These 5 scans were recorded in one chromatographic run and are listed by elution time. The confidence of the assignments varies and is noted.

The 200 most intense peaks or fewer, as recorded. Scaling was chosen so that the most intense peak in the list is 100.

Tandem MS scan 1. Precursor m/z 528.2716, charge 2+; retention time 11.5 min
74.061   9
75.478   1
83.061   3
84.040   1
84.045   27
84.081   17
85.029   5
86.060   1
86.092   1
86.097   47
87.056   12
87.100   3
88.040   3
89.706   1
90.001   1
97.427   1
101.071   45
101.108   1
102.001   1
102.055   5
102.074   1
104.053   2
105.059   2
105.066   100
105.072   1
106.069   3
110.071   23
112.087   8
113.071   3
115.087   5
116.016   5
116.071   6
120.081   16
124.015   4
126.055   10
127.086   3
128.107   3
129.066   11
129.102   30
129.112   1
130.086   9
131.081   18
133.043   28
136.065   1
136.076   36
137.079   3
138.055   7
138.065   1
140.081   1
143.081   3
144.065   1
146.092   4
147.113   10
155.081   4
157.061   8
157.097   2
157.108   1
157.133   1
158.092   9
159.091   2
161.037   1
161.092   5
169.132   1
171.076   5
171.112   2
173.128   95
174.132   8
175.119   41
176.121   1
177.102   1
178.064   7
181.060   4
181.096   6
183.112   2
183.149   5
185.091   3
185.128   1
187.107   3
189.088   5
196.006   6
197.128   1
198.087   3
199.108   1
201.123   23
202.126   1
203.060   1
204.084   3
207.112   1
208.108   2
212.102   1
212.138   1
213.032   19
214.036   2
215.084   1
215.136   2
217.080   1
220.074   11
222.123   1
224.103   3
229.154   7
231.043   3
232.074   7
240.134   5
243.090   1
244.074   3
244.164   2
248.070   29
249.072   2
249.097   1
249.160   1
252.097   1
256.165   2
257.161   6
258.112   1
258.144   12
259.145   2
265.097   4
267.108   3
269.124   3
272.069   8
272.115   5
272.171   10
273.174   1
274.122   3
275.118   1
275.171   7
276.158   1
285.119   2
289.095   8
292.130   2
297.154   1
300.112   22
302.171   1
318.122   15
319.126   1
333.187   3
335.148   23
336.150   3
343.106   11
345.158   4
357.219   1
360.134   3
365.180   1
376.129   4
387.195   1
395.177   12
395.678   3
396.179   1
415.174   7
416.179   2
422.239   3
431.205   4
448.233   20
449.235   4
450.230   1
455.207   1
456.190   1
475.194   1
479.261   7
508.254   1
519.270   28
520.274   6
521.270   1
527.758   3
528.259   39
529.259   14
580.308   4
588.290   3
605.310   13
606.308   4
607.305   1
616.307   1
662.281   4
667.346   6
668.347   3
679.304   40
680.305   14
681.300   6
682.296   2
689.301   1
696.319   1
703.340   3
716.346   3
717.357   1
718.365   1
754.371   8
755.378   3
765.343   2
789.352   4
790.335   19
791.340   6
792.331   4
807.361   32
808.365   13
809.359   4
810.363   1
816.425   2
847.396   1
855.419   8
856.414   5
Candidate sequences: {"SLTSSTGFQK": "98%"}
Elemental formula: C45H74N12O17
Precursor mass error: -0.8 ppm
Matched intensity: 30%
Matched peaks: 74.06: T immonium, 84.05: Q-NH3 immonium, 84.08: K-NH3 immonium, 86.10: L/I immonium, 87.10: L/I immonium isotope, 101.07: Q immonium, 101.11: K immonium, 120.08: F immonium, 129.10: y1-H2O, 130.09: y1-NH3, 147.11: y1, 173.13: a2, 174.13: a2 isotope, 183.11: b2-H2O, 201.12: b2, 202.13: b2 isotope, 257.16: y2-H2O, 258.14: y2-NH3, 259.15: y2-NH3 isotope, 275.17: y2, 302.17: b3, 422.24: y3, 479.26: y4, 519.27: parent-H2O 2+, 580.31: y5, 667.35: y6, 668.35: y6 isotope, 754.37: y7, 755.38: y7 isotope, 855.42: y8, 856.41: y8 isotope

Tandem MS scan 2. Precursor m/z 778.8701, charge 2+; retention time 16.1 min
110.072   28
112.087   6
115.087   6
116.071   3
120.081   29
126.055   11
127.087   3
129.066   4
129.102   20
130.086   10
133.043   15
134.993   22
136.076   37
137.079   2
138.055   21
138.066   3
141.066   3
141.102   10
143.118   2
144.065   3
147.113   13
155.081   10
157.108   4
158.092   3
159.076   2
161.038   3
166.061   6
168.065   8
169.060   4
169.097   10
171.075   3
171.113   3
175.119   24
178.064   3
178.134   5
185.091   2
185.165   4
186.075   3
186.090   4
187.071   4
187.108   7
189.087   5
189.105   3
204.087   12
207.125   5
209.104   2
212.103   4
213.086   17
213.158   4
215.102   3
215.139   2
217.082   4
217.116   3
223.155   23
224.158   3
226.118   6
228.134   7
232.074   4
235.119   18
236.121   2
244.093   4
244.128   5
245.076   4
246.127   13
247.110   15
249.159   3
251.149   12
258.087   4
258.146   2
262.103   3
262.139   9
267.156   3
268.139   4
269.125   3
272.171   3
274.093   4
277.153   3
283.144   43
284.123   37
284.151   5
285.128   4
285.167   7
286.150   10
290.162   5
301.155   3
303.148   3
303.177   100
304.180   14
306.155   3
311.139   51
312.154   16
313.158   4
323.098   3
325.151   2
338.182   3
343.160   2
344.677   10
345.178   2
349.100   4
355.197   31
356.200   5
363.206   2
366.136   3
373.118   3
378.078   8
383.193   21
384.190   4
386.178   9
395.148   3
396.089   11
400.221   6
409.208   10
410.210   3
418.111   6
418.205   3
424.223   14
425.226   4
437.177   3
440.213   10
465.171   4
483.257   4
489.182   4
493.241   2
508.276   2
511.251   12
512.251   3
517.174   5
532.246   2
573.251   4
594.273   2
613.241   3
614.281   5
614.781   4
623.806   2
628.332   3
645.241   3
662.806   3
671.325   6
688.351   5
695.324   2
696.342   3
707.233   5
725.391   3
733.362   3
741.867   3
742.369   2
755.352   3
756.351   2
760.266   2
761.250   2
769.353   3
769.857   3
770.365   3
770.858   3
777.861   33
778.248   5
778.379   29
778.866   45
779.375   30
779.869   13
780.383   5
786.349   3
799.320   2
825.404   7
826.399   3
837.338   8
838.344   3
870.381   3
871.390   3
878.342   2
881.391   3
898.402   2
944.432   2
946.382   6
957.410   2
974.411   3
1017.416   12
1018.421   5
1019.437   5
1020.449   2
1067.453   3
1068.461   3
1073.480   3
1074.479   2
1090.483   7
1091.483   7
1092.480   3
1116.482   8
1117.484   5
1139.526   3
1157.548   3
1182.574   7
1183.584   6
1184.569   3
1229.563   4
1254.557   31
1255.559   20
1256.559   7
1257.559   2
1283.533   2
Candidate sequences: {"FYIVAC[Carbamidomethyl]DNRDQR": "85%", "none of these": "15%"}
Elemental formula: C66H101N21O21S
Precursor mass error: +3.5 ppm
Matched intensity: 37%
Matched peaks: 112.09: R-NH3 immonium, 120.08: F immonium, 133.04: C(cam) immonium, 136.08: Y immonium, 137.08: Y immonium isotope, 157.11: y1-H2O, 158.09: y1-NH3, 175.12: y1, 283.14: a2, 285.17: y2-H2O, 286.15: y2-NH3, 303.18: y2, 304.18: y2 isotope, 311.14: b2, 386.18: DNR internal, 418.21: y3, 424.22: b3, 425.23: b3 isotope, 623.81: y10 2+, 671.33: y5-NH3, 688.35: y5, 778.87: parent 2+, 779.38: parent 2+ isotope, 779.87: parent 2+ 2nd isotope, 786.35: y6-NH3, 946.38: y7-NH3, 1017.42: y8-NH3, 1018.42: y8-NH3 isotope, 1116.48: y9-NH3, 1117.48: y9-NH3 isotope, 1139.53: b9, 1229.56: y10-NH3, 1254.56: b10, 1255.56: b10 isotope, 1256.56: b10 2nd isotope, 1257.56: b10 3rd isotope

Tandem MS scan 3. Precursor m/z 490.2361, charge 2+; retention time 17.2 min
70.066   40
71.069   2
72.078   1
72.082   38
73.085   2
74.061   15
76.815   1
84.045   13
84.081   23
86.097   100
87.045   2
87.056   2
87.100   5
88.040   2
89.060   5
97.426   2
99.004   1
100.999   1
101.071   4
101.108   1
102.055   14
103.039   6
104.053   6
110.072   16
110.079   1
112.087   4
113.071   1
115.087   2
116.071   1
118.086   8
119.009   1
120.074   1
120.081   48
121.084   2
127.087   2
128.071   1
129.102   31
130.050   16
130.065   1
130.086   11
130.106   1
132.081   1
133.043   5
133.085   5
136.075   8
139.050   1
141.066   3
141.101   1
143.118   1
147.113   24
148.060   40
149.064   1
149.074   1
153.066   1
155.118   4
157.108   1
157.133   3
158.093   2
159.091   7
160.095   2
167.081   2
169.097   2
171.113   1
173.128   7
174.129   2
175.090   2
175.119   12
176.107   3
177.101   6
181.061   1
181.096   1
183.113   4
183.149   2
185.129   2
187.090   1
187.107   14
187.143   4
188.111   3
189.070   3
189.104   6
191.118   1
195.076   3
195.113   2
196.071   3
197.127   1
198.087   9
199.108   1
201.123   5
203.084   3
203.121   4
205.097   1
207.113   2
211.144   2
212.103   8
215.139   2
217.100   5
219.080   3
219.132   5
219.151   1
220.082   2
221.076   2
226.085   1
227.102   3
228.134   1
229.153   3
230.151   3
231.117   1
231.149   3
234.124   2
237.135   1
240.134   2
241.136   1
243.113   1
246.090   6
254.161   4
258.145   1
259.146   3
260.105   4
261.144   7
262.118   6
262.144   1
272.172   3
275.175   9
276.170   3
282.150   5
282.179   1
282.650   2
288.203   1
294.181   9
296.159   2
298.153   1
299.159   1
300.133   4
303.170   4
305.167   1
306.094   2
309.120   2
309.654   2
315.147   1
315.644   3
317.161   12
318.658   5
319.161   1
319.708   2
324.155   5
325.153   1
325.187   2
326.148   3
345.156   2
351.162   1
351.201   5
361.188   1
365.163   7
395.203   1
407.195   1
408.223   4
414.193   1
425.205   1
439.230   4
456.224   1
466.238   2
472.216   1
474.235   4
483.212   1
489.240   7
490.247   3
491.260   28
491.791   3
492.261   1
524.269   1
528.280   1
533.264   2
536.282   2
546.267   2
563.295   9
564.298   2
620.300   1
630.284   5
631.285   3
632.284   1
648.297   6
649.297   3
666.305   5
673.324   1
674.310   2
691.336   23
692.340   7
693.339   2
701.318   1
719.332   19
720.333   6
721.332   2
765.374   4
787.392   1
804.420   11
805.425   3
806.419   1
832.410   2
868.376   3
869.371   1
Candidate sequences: {"RPC[Carbamidomethyl]FSALE": "25%", "none of these": "75%"}
Matched peaks: 70.07: P immonium, 71.07: P immonium isotope, 84.05: E-H2O immonium, 86.10: L/I immonium, 87.10: L/I immonium isotope, 102.06: E immonium, 112.09: R-NH3 immonium, 120.08: F immonium, 121.08: F immonium isotope, 130.05: y1-H2O, 133.04: C(cam) immonium, 148.06: y1, 149.06: y1 isotope, 237.14: b2-NH3, 254.16: b2, 261.14: y2, 315.64: b5-H2O 2+, 351.16: b6-H2O 2+, 414.19: b3, 620.30: a5, 630.28: b5-H2O, 631.29: b5-H2O isotope, 632.28: b5-H2O 2nd isotope, 648.30: b5, 649.30: b5 isotope, 691.34: a6, 692.34: a6 isotope, 693.34: a6 2nd isotope, 701.32: b6-H2O, 719.33: b6, 720.33: b6 isotope, 721.33: b6 2nd isotope, 804.42: a7, 805.43: a7 isotope, 832.41: b7

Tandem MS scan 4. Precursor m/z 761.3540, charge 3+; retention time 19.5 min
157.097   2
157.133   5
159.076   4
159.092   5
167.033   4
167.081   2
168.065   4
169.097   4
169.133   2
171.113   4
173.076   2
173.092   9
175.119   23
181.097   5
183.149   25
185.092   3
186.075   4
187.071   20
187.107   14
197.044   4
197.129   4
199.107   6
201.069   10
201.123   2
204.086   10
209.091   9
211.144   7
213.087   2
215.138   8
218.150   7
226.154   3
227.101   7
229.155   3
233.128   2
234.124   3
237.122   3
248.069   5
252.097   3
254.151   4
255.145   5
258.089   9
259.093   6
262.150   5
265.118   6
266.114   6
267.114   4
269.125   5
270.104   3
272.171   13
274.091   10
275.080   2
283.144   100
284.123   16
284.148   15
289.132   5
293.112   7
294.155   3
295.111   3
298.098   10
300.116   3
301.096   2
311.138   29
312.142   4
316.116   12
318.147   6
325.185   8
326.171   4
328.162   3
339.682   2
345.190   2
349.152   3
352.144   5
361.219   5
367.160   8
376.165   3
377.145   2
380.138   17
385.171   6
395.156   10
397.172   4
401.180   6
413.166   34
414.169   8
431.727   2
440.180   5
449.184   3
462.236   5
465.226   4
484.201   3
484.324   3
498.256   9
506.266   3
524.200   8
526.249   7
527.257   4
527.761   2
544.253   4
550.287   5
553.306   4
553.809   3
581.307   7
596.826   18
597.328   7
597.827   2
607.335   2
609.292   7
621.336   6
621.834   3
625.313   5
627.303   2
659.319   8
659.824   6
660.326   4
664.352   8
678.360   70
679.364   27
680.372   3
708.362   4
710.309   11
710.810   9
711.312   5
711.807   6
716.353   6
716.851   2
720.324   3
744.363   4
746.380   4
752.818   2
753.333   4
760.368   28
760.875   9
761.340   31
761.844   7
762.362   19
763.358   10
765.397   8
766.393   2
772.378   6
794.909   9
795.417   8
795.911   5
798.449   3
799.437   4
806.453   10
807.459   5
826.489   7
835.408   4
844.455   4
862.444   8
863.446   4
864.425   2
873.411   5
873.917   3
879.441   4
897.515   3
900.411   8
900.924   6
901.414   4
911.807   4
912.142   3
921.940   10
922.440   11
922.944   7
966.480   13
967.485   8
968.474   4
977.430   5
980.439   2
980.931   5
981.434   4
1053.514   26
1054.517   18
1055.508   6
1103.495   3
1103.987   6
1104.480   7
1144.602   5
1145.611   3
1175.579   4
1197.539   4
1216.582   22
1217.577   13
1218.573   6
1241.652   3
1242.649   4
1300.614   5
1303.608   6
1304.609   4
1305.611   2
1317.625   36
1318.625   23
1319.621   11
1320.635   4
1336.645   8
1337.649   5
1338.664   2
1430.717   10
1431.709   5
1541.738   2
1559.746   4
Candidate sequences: {"FYEPGEEITYSC[Carbamidomethyl]KPGYVSR": "99%"}
Elemental formula: C103H148N24O33S
Precursor mass error: +1.8 ppm
Matched intensity: 43%
Matched peaks: 175.12: y1, 262.15: y2, 266.11: EPG-H2O internal, 283.14: a2, 284.12: EPG internal, 284.15: a2 isotope, 311.14: b2, 312.14: b2 isotope, 316.12: GEE internal, 318.15: PGY internal, 339.68: y6 2+, 361.22: y3, 376.17: SC[Carbamidomethyl]K internal, 413.17: EPGE internal, 414.17: EPGE internal isotope, 440.18: b3, 506.27: y4-H2O, 526.25: PGEEI internal, 527.26: PGEEI internal isotope, 581.31: y5, 659.32: y11 2+, 659.82: y11 2+ isotope, 660.33: y11 2+ 2nd isotope, 678.36: y6, 679.36: y6 isotope, 680.37: y6 2nd isotope, 806.45: y7, 807.46: y7 isotope, 873.41: y15 2+, 873.92: y15 2+ isotope, 921.94: y16 2+, 922.44: y16 2+ isotope, 922.94: y16 2+ 2nd isotope, 966.48: y8, 967.49: y8 isotope, 1053.51: y9, 1054.52: y9 isotope, 1216.58: y10, 1217.58: y10 isotope, 1218.57: y10 2nd isotope, 1300.61: y11-NH3, 1317.63: y11, 1318.63: y11 isotope, 1319.62: y11 2nd isotope, 1320.64: y11 3rd isotope, 1430.72: y12, 1431.71: y12 isotope, 1541.74: y13-H2O, 1559.75: y13

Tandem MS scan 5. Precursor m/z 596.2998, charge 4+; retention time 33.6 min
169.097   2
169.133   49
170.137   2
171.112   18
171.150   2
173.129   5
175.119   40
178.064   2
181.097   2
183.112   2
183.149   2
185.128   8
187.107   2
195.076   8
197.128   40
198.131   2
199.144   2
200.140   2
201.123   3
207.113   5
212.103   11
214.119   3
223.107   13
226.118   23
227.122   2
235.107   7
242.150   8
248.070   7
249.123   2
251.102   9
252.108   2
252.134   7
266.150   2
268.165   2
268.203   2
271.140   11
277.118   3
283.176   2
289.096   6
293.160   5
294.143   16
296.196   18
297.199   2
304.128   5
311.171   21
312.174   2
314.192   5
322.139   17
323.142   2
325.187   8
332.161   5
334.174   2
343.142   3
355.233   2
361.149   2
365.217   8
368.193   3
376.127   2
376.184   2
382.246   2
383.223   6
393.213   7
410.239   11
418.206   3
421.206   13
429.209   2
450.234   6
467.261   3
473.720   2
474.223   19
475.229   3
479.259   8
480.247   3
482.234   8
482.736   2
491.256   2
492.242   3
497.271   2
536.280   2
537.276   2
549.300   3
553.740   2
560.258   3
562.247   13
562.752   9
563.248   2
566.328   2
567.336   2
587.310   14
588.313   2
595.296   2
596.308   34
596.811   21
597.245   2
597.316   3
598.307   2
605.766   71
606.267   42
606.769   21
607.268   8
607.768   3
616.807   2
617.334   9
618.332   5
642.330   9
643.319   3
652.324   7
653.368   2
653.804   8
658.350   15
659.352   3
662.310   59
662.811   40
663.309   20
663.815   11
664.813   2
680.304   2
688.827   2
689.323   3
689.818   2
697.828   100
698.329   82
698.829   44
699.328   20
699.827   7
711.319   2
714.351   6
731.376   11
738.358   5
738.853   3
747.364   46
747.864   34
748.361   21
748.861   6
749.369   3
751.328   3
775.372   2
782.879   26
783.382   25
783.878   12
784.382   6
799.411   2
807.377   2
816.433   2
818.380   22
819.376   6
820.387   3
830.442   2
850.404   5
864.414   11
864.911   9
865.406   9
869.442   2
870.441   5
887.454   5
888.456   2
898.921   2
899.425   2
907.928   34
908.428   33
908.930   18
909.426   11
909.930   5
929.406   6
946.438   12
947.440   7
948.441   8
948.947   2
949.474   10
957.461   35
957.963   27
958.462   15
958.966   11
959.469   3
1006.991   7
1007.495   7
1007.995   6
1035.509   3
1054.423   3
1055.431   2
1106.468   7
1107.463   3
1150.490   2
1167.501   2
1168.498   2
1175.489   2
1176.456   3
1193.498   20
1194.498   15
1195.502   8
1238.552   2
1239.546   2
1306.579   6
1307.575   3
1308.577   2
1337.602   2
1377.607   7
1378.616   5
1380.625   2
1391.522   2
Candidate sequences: {"GVNPVVSYAVALSC[Carbamidomethyl]QC[Carbamidomethyl]ALC[Carbamidomethyl]RR via the M+2 peak": "99%"}
Elemental formula: C99H166N32O30S3
Matched intensity: 82%
Matched peaks: 169.10: VS-H2O internal, 169.13: PV-CO internal, 170.14: PV-CO internal isotope, 171.11: AV internal, 171.15: VV-CO internal, 173.13: LS-CO internal, 175.12: y1, 183.11: LS-H2O internal, 185.13: AL internal, 187.11: VS internal, 197.13: PV internal, 198.13: PV internal isotope, 199.14: VV internal, 201.12: LS internal, 207.11: YA-CO internal, 212.10: NP internal, 214.12: VN internal, 223.11: SY-CO internal, 235.11: YA internal, 242.15: AVA internal, 248.07: SC[Carbamidomethyl] internal, 251.10: SY internal, 252.11: SY internal isotope, 271.14: b3, 289.10: C[Carbamidomethyl]Q internal, 296.20: PVV internal, 297.20: PVV internal isotope, 304.13: SYA-H2O internal, 311.17: VNP internal, 312.17: VNP internal isotope, 314.19: y2-NH3, 322.14: SYA internal, 323.14: SYA internal isotope, 334.17: YAV internal, 355.23: AVAL internal, 368.19: b4, 376.13: SC[Carbamidomethyl]Q internal, 410.24: VNPV internal, 418.21: y6 2+, 421.21: VSYA internal, 450.23: b5-NH3, 467.26: b5, 473.72: y7-NH3 2+, 474.22: y3-NH3, 475.23: y3-NH3 isotope, 482.23: y7 2+, 482.74: y7 2+ isotope, 491.26: y3, 549.30: b6-NH3, 553.74: y8-NH3 2+, 562.25: y8 2+, 562.75: y8 2+ isotope, 566.33: b6, 567.34: b6 isotope, 587.31: y4-NH3, 588.31: y4-NH3 isotope, 605.77: y9 2+, 606.27: y9 2+ isotope, 606.77: y9 2+ 2nd isotope, 607.27: y9 2+ 3rd isotope, 617.33: PVVSYA internal, 618.33: PVVSYA internal isotope, 653.37: b7, 653.80: y10-NH3 2+, 658.35: y5-NH3, 659.35: y5-NH3 isotope, 662.31: y10 2+, 662.81: y10 2+ isotope, 663.31: y10 2+ 2nd isotope, 663.82: y10 2+ 3rd isotope, 688.83: y11-H2O 2+, 689.32: y11-NH3 2+, 697.83: y11 2+, 698.33: y11 2+ isotope, 698.83: y11 2+ 2nd isotope, 699.33: y11 2+ 3rd isotope, 738.36: y12-H2O 2+, 738.85: y12-H2O 2+ isotope, 747.36: y12 2+, 747.86: y12 2+ isotope, 748.36: y12 2+ 2nd isotope, 748.86: y12 2+ 3rd isotope, 782.88: y13 2+, 783.38: y13 2+ isotope, 783.88: y13 2+ 2nd isotope, 784.38: y13 2+ 3rd isotope, 799.41: b8-NH3, 816.43: b8, 818.38: y6-NH3, 819.38: y6-NH3 isotope, 864.41: y14 2+, 864.91: y14 2+ isotope, 865.41: y14 2+ 2nd isotope, 869.44: b9-H2O, 870.44: b9-NH3, 887.45: b9, 888.46: b9 isotope, 898.92: y15-H2O 2+, 899.43: y15-H2O 2+ isotope, 907.93: y15 2+, 908.43: y15 2+ isotope, 908.93: y15 2+ 2nd isotope, 909.43: y15 2+ 3rd isotope, 946.44: y7-NH3, 947.44: y7-NH3 isotope, 948.44: y7-NH3 2nd isotope, 957.46: y16 2+, 957.96: y16 2+ isotope, 958.46: y16 2+ 2nd isotope, 958.97: y16 2+ 3rd isotope, 1006.99: y17 2+, 1007.50: y17 2+ isotope, 1008.00: y17 2+ 2nd isotope, 1106.47: y8-NH3, 1107.46: y8-NH3 isotope, 1193.50: y9-NH3, 1194.50: y9-NH3 isotope, 1195.50: y9-NH3 2nd isotope, 1306.58: y10-NH3, 1307.58: y10-NH3 isotope, 1308.58: y10-NH3 2nd isotope, 1377.61: y11-NH3, 1378.62: y11-NH3 isotope

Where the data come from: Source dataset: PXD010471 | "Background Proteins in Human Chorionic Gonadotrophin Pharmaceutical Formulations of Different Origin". Origin (species): Homo sapiens. The proteins underwent trypsin digestion. Fragment spectra were generated by HCD and measured on Q Exactive.